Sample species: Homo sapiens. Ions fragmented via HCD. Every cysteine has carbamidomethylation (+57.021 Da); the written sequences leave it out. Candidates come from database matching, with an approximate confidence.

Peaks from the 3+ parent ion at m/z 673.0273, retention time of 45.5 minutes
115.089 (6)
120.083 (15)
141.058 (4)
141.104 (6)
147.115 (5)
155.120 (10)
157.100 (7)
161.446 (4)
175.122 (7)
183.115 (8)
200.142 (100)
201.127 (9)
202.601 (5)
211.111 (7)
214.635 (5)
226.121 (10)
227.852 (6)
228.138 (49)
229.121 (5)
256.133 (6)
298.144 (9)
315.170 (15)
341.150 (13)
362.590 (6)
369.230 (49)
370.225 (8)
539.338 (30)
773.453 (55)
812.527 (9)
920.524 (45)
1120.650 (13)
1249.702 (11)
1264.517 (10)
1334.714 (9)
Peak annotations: y1 +R 175.122; y3 +PP 369.230; y5 +GL 539.338; y7 +PH 773.453; y8 +F 920.524; y10 +TV 1120.650; b2 +NI 228.138; b3 +S 315.170; b2-NH3 211.111; b3-NH3 298.144; a2 200.142; IS-H2O internal 183.115; IS internal 201.127; PQ internal 226.121; DL internal 229.121; PQD internal 341.150; imm(F) 120.083
Putative peptide: NISPQDLETVFPHGLPPR (prob. 90%)
Molecular formula: C91H141N25O27; Matched intensity: 79%; Taxon: Homo sapiens; Neutral mass: 2016.060 Da